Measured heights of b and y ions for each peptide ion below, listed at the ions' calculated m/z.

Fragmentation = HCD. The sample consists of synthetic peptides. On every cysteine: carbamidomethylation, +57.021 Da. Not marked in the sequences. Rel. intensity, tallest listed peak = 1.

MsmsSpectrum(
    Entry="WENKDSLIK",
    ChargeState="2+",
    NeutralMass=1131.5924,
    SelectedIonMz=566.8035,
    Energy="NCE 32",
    productMz=[986.494,946.520,873.410,817.478,760.326,703.435,673.294,575.340,493.751,473.764,460.313,437.209,430.172,409.243,373.281,352.221,337.151,316.129,260.197,147.113],
    ab=[0.19,0.53,0.43,0.95,0.10,0.19,0.16,0.28,0.02,0.10,0.34,0.04,0.06,0.20,0.05,0.01,0.02,0.35,0.35,1.00],
    label=["b8","y8","b7","y7","b6","y6","b5","y5","b8++","y8++","y4","b7++","b3","y7++","y3","y6++","b5++","b2","y2","y1"]
)

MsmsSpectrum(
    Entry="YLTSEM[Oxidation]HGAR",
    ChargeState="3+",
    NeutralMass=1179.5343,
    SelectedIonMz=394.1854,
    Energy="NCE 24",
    productMz=[803.346,716.314,587.272,509.243,452.701,440.236,402.177,358.661,303.178,294.140,277.155,220.622,175.119],
    ab=[0.06,0.03,0.07,0.24,1.00,0.13,0.25,0.06,0.10,0.06,0.11,0.02,0.04],
    label=["y7","y6","y5","y9++","y8++","y4","y7++","y6++","y3","y5++","b2","y4++","y1"]
)

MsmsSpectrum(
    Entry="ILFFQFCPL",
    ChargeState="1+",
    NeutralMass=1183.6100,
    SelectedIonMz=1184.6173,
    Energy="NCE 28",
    productMz=[956.470,796.439,649.371,521.312,389.185,374.244,229.155,227.175],
    ab=[0.38,0.72,0.74,0.41,0.90,1.00,0.75,0.52],
    label=["b7","b6","b5","b4","y3","b3","y2","b2"]
)